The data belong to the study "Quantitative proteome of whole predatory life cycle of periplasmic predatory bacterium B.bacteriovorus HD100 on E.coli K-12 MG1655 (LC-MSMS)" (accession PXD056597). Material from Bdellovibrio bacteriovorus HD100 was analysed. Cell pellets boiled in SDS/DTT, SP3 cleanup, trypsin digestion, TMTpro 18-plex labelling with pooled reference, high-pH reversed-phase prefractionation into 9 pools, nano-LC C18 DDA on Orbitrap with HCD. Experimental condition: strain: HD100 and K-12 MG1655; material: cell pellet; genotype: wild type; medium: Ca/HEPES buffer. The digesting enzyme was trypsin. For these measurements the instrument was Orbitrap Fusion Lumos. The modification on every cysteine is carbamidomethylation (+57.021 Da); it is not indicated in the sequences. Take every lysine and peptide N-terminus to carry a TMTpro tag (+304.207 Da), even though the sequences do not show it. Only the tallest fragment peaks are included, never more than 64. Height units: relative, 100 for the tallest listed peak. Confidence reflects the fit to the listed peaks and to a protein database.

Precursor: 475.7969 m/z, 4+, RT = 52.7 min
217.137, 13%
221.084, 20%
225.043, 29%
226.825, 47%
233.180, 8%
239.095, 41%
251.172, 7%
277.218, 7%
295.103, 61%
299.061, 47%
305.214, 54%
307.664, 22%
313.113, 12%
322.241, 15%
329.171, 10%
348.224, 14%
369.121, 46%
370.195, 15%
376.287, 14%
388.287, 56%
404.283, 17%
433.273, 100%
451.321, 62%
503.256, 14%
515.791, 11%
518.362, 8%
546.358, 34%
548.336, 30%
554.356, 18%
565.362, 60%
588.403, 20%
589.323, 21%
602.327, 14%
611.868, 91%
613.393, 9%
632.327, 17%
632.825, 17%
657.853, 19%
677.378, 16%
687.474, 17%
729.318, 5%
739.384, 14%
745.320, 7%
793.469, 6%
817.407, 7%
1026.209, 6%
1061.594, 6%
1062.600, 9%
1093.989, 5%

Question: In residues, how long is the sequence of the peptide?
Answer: Residues: 8.

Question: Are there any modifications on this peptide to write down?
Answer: No modifications to list.

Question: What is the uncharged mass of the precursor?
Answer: Subtract 1.00728 from the m/z and multiply the result by 4: 1899.158 Da.

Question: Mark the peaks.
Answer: [(451.321, "y1 +K"), (565.362, "y2 +N"), (793.469, "y4 +DL"), (613.393, "y5^2+ +K"), (433.273, "b1 +Q"), (546.358, "b2 +I"), (554.356, "b4^2+ +EK"), (611.868, "b5^2+ +D"), (548.336, "y2-NH3"), (518.362, "a2"), (677.378, "int. EKD"), (305.214, "whole tag")]

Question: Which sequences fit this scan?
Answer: QIEKDLNK
Conf.: 0.99
Runners-up: none found